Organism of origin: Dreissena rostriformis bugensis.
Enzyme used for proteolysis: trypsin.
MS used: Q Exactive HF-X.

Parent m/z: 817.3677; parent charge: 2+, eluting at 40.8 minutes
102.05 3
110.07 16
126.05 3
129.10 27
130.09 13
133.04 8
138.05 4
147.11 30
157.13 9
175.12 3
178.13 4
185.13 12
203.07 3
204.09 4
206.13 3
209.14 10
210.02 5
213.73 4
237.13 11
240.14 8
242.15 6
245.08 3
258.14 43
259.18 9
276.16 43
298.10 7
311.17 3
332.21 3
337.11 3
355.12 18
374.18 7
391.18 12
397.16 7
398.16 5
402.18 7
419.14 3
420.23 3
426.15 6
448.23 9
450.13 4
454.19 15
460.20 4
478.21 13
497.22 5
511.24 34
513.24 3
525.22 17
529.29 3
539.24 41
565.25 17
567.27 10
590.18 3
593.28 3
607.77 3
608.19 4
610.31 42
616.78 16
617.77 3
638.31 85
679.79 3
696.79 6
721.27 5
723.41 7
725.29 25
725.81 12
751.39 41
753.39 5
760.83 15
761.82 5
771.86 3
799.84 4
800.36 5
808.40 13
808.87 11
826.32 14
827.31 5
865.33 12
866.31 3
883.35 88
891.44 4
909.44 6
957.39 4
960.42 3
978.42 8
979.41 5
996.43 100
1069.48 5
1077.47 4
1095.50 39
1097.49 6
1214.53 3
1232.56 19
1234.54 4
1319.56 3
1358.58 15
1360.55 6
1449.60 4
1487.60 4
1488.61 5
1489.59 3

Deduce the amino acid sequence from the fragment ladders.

In neutral form, the 2+ precursor at m/z 817.3677 has a mass of 1632.721 Da.

y series, read from the C-terminus, starting from water plus a proton (19.018):
y1 147.11: +128.09 = K
y2 276.16: +129.05 = E
y3 391.18: +115.02 = D
y4 478.21: +87.03 = S
y5 565.25: +87.04 = S
y6 725.29: +160.04 = C(+57.02)
y7 826.32: +101.03 = T
y8 883.35: +57.03 = G
y9 996.43: +113.08 = L/I
y10 1095.50: +99.07 = V
y11 1232.56: +137.06 = H
y13 1449.60: +217.04 = a gap that could be C(+57.02) + G
Between the last y ion and the whole peptide (MH+): 184.13 = a gap that could be A + L/I

b series | from N-terminus | start H+ (1.007):
b2 185.13: +184.12 = a gap that could be A + L/I
b3 242.15: +57.02 = G
b4 402.18: +160.03 = C(+57.02)
b5 539.24: +137.06 = H
b6 638.31: +99.07 = V
b7 751.39: +113.08 = L/I
b 1069.48: +318.09 = an unread stretch
b 1358.58: +289.10 = an unread stretch
From the final b ion to the whole peptide (MH+ minus water): 257.14 = a gap that could be E + K, or R + T

These singly charged ions give only part of the sequence: (184.12 Da)GC(+57.02)HVLGTC(+57.02)SSDEK. Any L could be I.

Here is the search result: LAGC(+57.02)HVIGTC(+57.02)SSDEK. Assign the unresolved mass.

184.12 = LA (calculated 184.121)
The peptide's calculated mass is 1632.724 Da.

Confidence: confident, 99%
Identified fragments:
996.43,y9
883.35,y8
638.31,b6
276.16,y2
258.14,y2-H2O
610.31,a6
539.24,b5
751.39,b7
1095.50,y10
511.24,a5
147.11,y1
129.10,y1-H2O
725.29,y6
1232.56,y11
355.12,int(GC(+57.02)H)
565.25,y5
110.07,H immonium
616.78,y11(2+)
760.83,y14(2+)
1358.58,b13
454.19,int(GC(+57.02)HV)
826.32,y7
478.21,y4
130.09,y1-NH3
185.13,b2
391.18,y3
865.33,y8-H2O
237.13,int(HV)
808.87,parent-NH3(2+)
209.14,int(HV-CO)
157.13,a2
978.42,y9-H2O
133.04,C(cam) immonium
298.10,int(C(+57.02)H)
374.18,a4
397.16,int(C(+57.02)HV)
402.18,b4
242.15,b3
696.79,y12(2+)
979.41,y9-NH3
1069.48,b10
1488.61,b14 M+1
1077.47,y10-H2O
1449.60,y13
1487.60,b14
450.13,int(C(+57.02)SSD)
891.44,b9-H2O
460.20,y4-H2O
866.31,y8-NH3
102.05,E immonium
607.77,y11-H2O(2+)
419.14,int(SSDE)
245.08,int(DE)
203.07,int(SD)
1214.53,y11-H2O
679.79,b13(2+)